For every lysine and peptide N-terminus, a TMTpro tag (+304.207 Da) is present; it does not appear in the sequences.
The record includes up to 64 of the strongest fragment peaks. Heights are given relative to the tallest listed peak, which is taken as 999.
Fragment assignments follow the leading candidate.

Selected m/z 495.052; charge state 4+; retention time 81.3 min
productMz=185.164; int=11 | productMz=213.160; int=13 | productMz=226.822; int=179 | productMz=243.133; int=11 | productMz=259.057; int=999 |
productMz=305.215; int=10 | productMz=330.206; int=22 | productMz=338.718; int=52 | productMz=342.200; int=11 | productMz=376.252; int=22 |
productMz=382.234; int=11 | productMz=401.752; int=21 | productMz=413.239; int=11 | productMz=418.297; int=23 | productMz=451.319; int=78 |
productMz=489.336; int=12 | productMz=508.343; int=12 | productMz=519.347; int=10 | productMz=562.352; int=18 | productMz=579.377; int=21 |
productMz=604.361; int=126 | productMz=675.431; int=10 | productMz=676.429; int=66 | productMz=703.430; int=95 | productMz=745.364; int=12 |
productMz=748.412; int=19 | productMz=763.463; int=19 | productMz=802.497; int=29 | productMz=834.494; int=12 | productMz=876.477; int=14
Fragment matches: 451.319 (y1 +K); 579.377 (y2 +Q); 676.429 (y3 +P); 338.718 (y3^2+); 763.463 (y4 +S); 382.234 (y4^2+); 834.494 (y5 +A); 376.252 (b1 +A); 489.336 (b2 +L); 604.361 (b3 +D); 703.430 (b4 +V); 802.497 (b5 +V); 562.352 (y2-17); 330.206 (y3-17^2+); 675.431 (a4); 342.200 (internal-VLE); 413.239 (internal-DVVV); 305.215 (whole tag)
Peptide: ALDVVVLEASPQK
Estimated confidence: 99%
Modifications: only the fixed ones
Chemical formula: C77[13C]14H155N17[15N]4O26
Monoisotopic mass: 1976.1803 Da
Matched intensity: 32%
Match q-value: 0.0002
Protein match: Uncharacterized protein (Bd0560, Q6MQB6)
Stretches of unproven order: V6-E8

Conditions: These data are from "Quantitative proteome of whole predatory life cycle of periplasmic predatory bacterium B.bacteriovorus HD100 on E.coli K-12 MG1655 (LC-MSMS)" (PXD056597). Sample source (organism): Bdellovibrio bacteriovorus HD100. Sample conditions: strain: HD100 and K-12 MG1655; material: cell pellet; genotype: wild type; medium: Ca/HEPES buffer. Proteins were subjected to digestion with trypsin. The instrument in this experiment was Orbitrap Fusion Lumos.